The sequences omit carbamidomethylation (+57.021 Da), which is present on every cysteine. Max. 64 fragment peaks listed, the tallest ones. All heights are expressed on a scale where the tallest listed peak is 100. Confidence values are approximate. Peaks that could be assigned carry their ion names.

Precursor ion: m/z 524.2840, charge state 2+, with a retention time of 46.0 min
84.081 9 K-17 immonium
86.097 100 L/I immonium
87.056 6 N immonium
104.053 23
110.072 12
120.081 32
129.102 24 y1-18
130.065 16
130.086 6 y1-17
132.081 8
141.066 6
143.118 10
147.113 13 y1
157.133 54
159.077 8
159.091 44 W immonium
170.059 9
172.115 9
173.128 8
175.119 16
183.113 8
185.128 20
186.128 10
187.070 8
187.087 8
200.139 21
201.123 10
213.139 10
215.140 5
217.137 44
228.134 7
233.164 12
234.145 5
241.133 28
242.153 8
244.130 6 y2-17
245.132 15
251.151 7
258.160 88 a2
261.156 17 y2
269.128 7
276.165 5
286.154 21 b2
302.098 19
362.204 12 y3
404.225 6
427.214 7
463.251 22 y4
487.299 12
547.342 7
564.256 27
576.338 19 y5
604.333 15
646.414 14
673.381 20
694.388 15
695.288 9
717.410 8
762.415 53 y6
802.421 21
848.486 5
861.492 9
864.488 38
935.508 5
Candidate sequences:
- WVWLTTNK (confidence 99%)
Modified residues: none
Error: -1.4 ppm
Matched intensity: 39%
Cleavages seen: 6 of 7
From protein: C-type lectin domain-containing protein (PSYICH_LOCUS7858, A0A9P0CV04)
Protein's organism: Psylliodes chrysocephalus
Observed mass: 1046.553 Da
Residues whose order the peaks leave open: W1-V2

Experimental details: The sample originates from Psylliodes chrysocephalus. Experimental condition: material: whole body, adult females (pool of 4). Cleaved with trypsin. Data were collected with HCD fragmentation on Q Exactive.